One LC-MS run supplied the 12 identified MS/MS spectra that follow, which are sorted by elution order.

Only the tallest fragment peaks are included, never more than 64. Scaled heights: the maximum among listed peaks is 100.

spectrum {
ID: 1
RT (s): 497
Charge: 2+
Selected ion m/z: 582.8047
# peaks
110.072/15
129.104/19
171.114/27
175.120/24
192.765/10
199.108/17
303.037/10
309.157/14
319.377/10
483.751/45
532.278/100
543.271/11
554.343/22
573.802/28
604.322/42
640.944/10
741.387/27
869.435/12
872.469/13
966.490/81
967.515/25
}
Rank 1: TPPQHPFGQR [very strong]
Bonds covered: 6 of 9
Protein match: histidine kinase (C3Y92_18755, A0A4P6HPX3)
Measured neutral mass: 1163.595 Da
Fragment annotation: imm H at 110.072; a(2)+ at 171.114; y(1)+ at 175.120; b(2)+ at 199.108; y(8)++ at 483.751; y(9)++ at 532.278; b(5)-H2O+ at 543.271; parent-H2O++ at 573.802; y(5)+ at 604.322; y(6)+ at 741.387; y(7)+ at 869.435; y(8)+ at 966.490

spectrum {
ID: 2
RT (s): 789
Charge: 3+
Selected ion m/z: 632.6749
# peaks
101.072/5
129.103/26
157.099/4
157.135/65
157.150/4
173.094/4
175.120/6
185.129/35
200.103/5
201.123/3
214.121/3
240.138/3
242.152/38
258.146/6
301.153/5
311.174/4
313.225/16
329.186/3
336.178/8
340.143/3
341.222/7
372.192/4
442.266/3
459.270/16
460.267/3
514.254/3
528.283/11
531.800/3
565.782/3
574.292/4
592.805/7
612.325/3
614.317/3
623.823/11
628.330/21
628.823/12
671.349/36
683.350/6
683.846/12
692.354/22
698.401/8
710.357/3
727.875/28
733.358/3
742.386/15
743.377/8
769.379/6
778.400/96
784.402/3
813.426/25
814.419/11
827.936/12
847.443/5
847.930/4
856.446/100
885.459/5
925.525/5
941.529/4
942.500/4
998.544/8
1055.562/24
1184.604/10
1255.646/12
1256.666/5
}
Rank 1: ALGVTAQAEGGKAAPDAAAAR [very strong]
Bonds covered: 16 of 20
Protein match: Outer membrane protein assembly factor BamA (bamA, A0A4P6HHS7)
Measured neutral mass: 1895.003 Da
Fragment annotation: imm Q at 101.072; internal GV-CO at 129.103; internal GV at 157.099; a(2)+ at 157.135; internal TA at 173.094; y(1)+ at 175.120; b(2)+ at 185.129; internal AQ at 200.103; internal VT at 201.123; internal AAA at 214.121; internal AAP at 240.138; b(3)+ at 242.152; internal GVT at 258.146; internal TAQ at 301.153; a(4)+ at 313.225; internal GVTA at 329.186; y(7)++ at 336.178; b(4)+ at 341.222; internal TAQA at 372.192; b(5)+ at 442.266; y(5)+ at 459.270; y(12)++ at 528.283; y(6)+ at 574.292; y(13)++ at 592.805; y(14)++ at 628.330; y(7)+ at 671.349; y(15)-H2O++ at 683.350; y(15)-NH3++ at 683.846; y(15)++ at 692.354; b(16)-H2O++ at 710.357; y(16)++ at 727.875; y(8)+ at 742.386; y(17)++ at 778.400; y(9)+ at 813.426; y(18)++ at 827.936; y(19)-H2O++ at 847.443; y(19)-NH3++ at 847.930; y(19)++ at 856.446; y(10)+ at 941.529; y(11)+ at 998.544; y(12)+ at 1055.562; y(13)+ at 1184.604; y(14)+ at 1255.646

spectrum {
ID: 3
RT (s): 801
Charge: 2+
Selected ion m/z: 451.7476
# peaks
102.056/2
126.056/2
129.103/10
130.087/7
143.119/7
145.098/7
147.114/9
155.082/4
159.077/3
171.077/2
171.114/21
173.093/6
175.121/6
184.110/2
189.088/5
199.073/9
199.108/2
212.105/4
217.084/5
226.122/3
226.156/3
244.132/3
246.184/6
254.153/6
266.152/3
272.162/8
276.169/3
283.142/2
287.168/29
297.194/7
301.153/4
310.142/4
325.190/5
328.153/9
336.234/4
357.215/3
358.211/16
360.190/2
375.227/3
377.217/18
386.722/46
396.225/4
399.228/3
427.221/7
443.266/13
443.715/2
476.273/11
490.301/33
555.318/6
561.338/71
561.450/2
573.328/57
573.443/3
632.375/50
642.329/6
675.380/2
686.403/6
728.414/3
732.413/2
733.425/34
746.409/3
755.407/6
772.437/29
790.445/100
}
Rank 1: ESLPTEVK [very strong]
Bonds covered: 6 of 7
Protein match: Tryptophan synthase alpha chain (trpA, A0A4P6HPG4)
Measured neutral mass: 901.481 Da
Fragment annotation: a(1)+ at 102.056; y(1)-H2O+ at 129.103; y(1)-NH3+ at 130.087; y(1)+ at 147.114; a(2)+ at 189.088; b(2)-H2O+ at 199.073; b(2)+ at 217.084; y(2)+ at 246.184; y(5)++ at 287.168; internal PTE-H2O at 310.142; internal PTE at 328.153; y(3)-H2O+ at 357.215; y(3)+ at 375.227; a(4)+ at 399.228; b(4)+ at 427.221; y(4)+ at 476.273; y(5)-H2O+ at 555.318; y(5)+ at 573.328; y(6)+ at 686.403
Likely co-fragmented peptide: IGTAALTTR, charge 2, m/z 452.27; its peaks: b(2)+ at 171.114; y(1)+ at 175.121; b(3)+ at 272.162; y(2)+ at 276.169; y(3)+ at 377.217; y(4)+ at 490.301; y(5)+ at 561.338; y(6)+ at 632.375; y(7)+ at 733.425; y(8)+ at 790.445

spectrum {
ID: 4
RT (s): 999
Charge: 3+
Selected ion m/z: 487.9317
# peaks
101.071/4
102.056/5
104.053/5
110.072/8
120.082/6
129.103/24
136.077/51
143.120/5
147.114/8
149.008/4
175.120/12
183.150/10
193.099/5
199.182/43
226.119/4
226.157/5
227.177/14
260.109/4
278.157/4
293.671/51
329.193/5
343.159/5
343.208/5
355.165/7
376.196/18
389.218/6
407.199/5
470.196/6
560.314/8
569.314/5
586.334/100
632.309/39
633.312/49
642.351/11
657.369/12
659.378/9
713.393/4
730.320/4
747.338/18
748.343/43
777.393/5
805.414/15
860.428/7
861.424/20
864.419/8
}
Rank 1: LKEDVGYAPLNSR [strong]
Bonds covered: 5 of 12
Protein match: DNA polymerase III subunit gamma/tau (dnaX, A0A4P6HKX7)
Measured neutral mass: 1460.773 Da
Fragment annotation: imm E at 102.056; imm Y at 136.077; y(1)+ at 175.120; y(5)++ at 293.671; y(6)++ at 329.193; y(3)+ at 376.196; y(5)-NH3+ at 569.314; y(5)+ at 586.334; b(6)+ at 642.351; y(6)+ at 657.369; b(7)+ at 805.414; y(8)-NH3+ at 860.428

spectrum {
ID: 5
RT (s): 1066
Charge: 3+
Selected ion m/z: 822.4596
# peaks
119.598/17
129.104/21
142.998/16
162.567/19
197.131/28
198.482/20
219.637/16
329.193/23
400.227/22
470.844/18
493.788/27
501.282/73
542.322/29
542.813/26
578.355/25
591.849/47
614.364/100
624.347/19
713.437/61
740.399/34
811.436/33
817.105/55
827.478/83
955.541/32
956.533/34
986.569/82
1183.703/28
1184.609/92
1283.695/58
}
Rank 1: TKKLTTNAGAPVVDNQNVLTAGPR [strong]
Bonds covered: 11 of 23
Protein match: Catalase (C3Y92_04790, A0A4P6HIF8)
Measured neutral mass: 2464.357 Da
Fragment annotation: internal PV at 197.131; y(3)+ at 329.193; y(4)+ at 400.227; b(10)++ at 493.788; y(5)+ at 501.282; b(11)++ at 542.322; b(12)++ at 591.849; y(6)+ at 614.364; y(7)+ at 713.437; y(14)++ at 740.399; b(16)-NH3++ at 811.436; y(8)+ at 827.478; y(9)+ at 955.541; b(10)+ at 986.569; y(11)+ at 1184.609; y(12)+ at 1283.695

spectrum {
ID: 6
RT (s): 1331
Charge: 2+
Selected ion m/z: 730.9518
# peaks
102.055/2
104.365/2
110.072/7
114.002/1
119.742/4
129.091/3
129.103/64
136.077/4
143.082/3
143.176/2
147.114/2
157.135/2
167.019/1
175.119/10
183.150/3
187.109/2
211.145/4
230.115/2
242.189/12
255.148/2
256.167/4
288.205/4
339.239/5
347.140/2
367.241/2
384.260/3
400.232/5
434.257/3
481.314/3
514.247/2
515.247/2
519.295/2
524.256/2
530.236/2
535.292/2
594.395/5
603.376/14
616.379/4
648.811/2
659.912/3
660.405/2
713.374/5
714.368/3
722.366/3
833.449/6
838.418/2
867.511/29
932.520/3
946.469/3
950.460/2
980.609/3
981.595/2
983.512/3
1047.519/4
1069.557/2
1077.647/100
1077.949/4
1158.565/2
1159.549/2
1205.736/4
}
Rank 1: AAIKPIPSIAVPQR [strong]
Bonds covered: 7 of 13
Protein match: Chorismate synthase (aroC, A0A4P6HJH5)
Measured neutral mass: 1459.889 Da
Fragment annotation: b(2)+ at 143.082; y(1)+ at 175.119; internal PI-CO at 183.150; internal PI at 211.145; internal IK at 242.189; b(3)+ at 256.167; internal IKP at 339.239; b(4)-NH3+ at 367.241; b(4)+ at 384.260; y(3)+ at 400.232; y(8)++ at 434.257; b(5)+ at 481.314; b(6)+ at 594.395; y(11)++ at 603.376; y(12)++ at 659.912; y(8)+ at 867.511; y(10)+ at 1077.647; y(11)+ at 1205.736
Likely co-fragmented peptide: ATGYHVGGISPFGAK, charge 2, m/z 731.38; its peaks: y(1)+ at 147.114; b(3)+ at 230.115; y(5)+ at 519.295; b(5)+ at 530.236; y(9)+ at 833.449; y(10)+ at 932.520

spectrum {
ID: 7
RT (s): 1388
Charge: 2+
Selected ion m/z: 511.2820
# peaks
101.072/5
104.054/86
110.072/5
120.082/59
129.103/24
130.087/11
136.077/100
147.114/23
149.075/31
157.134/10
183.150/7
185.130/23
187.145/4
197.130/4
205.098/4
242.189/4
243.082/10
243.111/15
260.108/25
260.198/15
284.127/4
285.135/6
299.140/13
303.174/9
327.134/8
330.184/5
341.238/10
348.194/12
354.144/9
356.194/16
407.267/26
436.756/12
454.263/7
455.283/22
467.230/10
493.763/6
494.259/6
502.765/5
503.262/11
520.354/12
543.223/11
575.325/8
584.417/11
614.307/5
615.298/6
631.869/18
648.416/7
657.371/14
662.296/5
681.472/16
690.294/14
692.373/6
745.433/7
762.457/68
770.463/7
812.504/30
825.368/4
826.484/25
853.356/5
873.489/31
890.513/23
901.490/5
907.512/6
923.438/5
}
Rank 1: MQNQLFLK [very strong]
Bonds covered: 7 of 7
Protein match: Peptide chain release factor 3 (prfC, A0A4P6HGU9)
Measured neutral mass: 1020.549 Da
Fragment annotation: imm Q at 101.072; imm M at 104.054; imm F at 120.082; y(1)-H2O+ at 129.103; y(1)-NH3+ at 130.087; y(1)+ at 147.114; y(2)-H2O+ at 242.189; b(2)-NH3+ at 243.082; internal QN at 243.111; b(2)+ at 260.108; y(2)+ at 260.198; internal NQL at 356.194; y(3)+ at 407.267; parent-NH3++ at 502.765; internal NQLF at 503.262; y(4)+ at 520.354; b(5)+ at 615.298; y(5)+ at 648.416; y(6)-NH3+ at 745.433; y(6)+ at 762.457; y(7)-NH3+ at 873.489; y(7)+ at 890.513
Likely co-fragmented peptide: HFEEFYPPVIKK, charge 3, m/z 511.94; its peaks: b(2)+ at 285.135; b(4)+ at 543.223; y(5)+ at 584.417; y(6)+ at 681.472; b(5)+ at 690.294; b(6)+ at 853.356

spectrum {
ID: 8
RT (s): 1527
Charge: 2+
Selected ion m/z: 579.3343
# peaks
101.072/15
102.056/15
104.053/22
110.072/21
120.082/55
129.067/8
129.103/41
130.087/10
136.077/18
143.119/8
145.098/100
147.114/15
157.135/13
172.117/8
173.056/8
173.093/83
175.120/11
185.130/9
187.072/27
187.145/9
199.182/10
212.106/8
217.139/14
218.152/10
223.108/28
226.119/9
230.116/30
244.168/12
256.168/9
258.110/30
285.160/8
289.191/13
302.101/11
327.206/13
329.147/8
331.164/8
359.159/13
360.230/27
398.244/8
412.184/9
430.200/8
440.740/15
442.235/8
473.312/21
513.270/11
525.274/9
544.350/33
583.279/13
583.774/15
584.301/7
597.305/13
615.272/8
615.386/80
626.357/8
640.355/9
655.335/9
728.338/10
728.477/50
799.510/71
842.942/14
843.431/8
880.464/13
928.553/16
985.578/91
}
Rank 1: TAGEALAAIAAAK [very strong]
Bonds covered: 11 of 12
Protein match: Tungsten ABC transporter substrate-binding protein (C3Y92_14795, A0A4P6HMH1)
Measured neutral mass: 1156.654 Da
Fragment annotation: internal AG-CO at 101.072; imm E at 102.056; internal AG at 129.067; y(1)-H2O+ at 129.103; y(1)-NH3+ at 130.087; a(2)+ at 145.098; y(1)+ at 147.114; internal AL-CO at 157.135; b(2)+ at 173.093; internal AL at 185.130; internal GE at 187.072; b(3)-H2O+ at 212.106; y(2)+ at 218.152; b(3)+ at 230.116; internal ALA at 256.168; internal AGE at 258.110; y(3)+ at 289.191; internal ALAA at 327.206; internal AGEA at 329.147; a(4)+ at 331.164; b(4)+ at 359.159; y(4)+ at 360.230; b(5)-H2O+ at 412.184; b(5)+ at 430.200; y(5)+ at 473.312; b(6)-H2O+ at 525.274; y(6)+ at 544.350; y(7)+ at 615.386; y(8)+ at 728.477; y(9)+ at 799.510; y(10)+ at 928.553; y(11)+ at 985.578

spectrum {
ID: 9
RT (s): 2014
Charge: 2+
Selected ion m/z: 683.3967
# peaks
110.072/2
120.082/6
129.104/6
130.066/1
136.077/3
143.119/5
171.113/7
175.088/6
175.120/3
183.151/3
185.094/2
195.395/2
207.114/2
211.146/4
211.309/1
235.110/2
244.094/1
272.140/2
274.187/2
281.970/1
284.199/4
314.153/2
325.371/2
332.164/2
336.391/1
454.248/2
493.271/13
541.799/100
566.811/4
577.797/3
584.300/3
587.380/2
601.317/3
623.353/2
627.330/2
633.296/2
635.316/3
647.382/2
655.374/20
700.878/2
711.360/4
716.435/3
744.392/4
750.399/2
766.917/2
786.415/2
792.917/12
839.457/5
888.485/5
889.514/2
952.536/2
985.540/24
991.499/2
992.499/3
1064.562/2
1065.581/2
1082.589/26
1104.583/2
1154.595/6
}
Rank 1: GILPPGDELSVLR [very strong]
Bonds covered: 6 of 12
Protein match: Protein translocase subunit SecD (secD, A0A4P6HNP5)
Measured neutral mass: 1364.779 Da
Fragment annotation: a(2)+ at 143.119; b(2)+ at 171.113; y(1)+ at 175.120; internal LP-CO at 183.151; internal LP at 211.146; b(3)+ at 284.199; y(9)++ at 493.271; y(10)++ at 541.799; y(6)+ at 716.435; y(8)+ at 888.485; y(9)+ at 985.540; y(10)+ at 1082.589

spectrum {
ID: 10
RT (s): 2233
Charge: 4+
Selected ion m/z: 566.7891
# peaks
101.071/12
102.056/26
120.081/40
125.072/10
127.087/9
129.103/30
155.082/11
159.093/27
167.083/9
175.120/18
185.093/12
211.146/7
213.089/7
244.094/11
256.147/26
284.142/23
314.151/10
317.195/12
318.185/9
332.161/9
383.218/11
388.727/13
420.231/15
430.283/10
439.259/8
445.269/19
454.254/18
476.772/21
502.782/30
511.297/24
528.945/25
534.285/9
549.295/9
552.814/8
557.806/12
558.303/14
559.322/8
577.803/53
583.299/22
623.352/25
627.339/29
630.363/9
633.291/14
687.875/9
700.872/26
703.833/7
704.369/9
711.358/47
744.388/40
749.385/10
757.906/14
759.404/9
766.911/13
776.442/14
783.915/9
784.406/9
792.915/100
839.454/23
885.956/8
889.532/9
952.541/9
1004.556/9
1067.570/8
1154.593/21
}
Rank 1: FFDHMGFKLPDAVEAEIAAR [strong]
Bonds covered: 7 of 19
Protein match: Phosphoglucosamine mutase (glmM, A0A4P6HRG0)
Measured neutral mass: 2263.127 Da
Fragment annotation: imm E at 102.056; imm F at 120.081; y(1)+ at 175.120; y(3)+ at 317.195; y(4)+ at 430.283; y(5)+ at 559.322; y(6)+ at 630.363; b(12)++ at 703.833; y(7)+ at 759.404

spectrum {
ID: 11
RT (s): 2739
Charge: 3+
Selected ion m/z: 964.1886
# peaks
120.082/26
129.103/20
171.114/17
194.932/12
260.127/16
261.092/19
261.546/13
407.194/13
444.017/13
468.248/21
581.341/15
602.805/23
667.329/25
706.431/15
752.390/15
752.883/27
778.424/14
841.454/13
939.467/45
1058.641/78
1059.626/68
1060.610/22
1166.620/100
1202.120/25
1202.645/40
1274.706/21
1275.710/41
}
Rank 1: TSAFFAKDAPPAELGLSEPAVEAIFALK [strong]
Bonds covered: 8 of 27
Protein match: Periplasmic chaperone PpiD (C3Y92_03140, A0A4P6HMG5)
Measured neutral mass: 2889.544 Da
Fragment annotation: imm F at 120.082; y(1)-H2O+ at 129.103; b(3)+ at 260.127; b(4)+ at 407.194; internal PAELG at 468.248; b(12)++ at 602.805; b(13)++ at 667.329; b(15)++ at 752.390; b(9)+ at 939.467; y(10)+ at 1058.641; y(12)+ at 1274.706

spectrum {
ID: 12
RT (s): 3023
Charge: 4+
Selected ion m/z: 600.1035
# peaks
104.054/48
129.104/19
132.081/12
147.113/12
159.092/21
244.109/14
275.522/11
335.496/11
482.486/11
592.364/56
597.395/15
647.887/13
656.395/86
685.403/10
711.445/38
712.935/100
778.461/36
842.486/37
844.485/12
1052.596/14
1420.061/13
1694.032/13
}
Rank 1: KIEILNMMLQGALRAEGLVGLK [strong]
Bonds covered: 7 of 21
Protein match: ATP phosphoribosyltransferase (hisG, A0A4P6HH31)
Measured neutral mass: 2396.385 Da
Fragment annotation: imm M at 104.054; y(1)-H2O+ at 129.104; y(1)+ at 147.113; y(12)++ at 592.364; b(5)+ at 597.395; y(13)-NH3++ at 647.887; y(13)++ at 656.395; b(6)+ at 711.445; y(14)++ at 712.935; y(15)++ at 778.461; b(7)+ at 842.486

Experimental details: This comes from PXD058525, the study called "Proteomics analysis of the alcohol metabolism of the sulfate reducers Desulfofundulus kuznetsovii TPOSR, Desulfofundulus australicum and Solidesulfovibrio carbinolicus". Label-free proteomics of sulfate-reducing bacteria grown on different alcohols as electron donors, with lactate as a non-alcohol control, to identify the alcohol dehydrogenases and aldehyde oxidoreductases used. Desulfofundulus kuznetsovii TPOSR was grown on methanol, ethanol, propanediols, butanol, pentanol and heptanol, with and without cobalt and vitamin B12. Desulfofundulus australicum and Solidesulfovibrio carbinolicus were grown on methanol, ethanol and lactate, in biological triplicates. Experimental condition: material: cells; genotype: wild type; treatment: electron donor: ethanol; dose: 20 mM; medium: sulfate basal medium with cobalt and vitamin B12; time: mid-exponential phase. Proteins were digested with trypsin. Note that the data were acquired on Orbitrap Exploris 480 with HCD fragmentation.